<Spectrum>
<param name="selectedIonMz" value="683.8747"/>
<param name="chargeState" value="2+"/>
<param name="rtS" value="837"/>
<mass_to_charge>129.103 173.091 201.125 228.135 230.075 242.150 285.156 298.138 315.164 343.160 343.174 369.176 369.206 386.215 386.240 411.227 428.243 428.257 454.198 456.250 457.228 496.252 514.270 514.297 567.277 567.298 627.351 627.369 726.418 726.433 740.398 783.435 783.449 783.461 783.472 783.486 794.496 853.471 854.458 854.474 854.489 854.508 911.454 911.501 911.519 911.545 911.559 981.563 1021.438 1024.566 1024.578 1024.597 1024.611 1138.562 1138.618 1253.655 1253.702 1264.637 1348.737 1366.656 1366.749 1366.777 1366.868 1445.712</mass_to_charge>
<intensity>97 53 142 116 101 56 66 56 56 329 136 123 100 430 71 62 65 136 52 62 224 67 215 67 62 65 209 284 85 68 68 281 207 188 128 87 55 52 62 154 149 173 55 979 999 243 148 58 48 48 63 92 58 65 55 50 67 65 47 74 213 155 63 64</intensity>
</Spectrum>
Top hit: IDNIGAGVIQPGRG
ID confidence: very high
Mods: none | Elemental formula: C58H99N19O19 | Theoretical neutral mass: 1365.7365 Da | Precursor error: -1.2 ppm | Cleavages seen: 10 of 13 | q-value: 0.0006 | Protein: DNA-directed RNA polymerase II subunit RPB7 (POLR2G, P62487) | Taxon: Homo sapiens | Residues the ladder does not order: P11-G14
Fragment ions: 386.215 is y4, 514.270 is y5, 627.351 is y6, 726.433 is y7, 783.449 is y8, 854.489 is y9, 911.501 is y10, 1024.597 is y11, 1138.618 is y12, 1253.655 is y13, 343.160 is b3, 456.250 is b4, 740.398 is b8, 853.471 is b9, 567.277 is b6-17, 201.125 is a2, 315.164 is a3, 1366.749 is prec, 228.135 is int AGV, 242.150 is int IGA, 285.156 is int NIG

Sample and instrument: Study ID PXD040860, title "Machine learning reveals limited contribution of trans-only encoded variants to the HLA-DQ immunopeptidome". The material is from Homo sapiens. These are peptides measured without any protease digest. Acquired on TripleTOF 5600.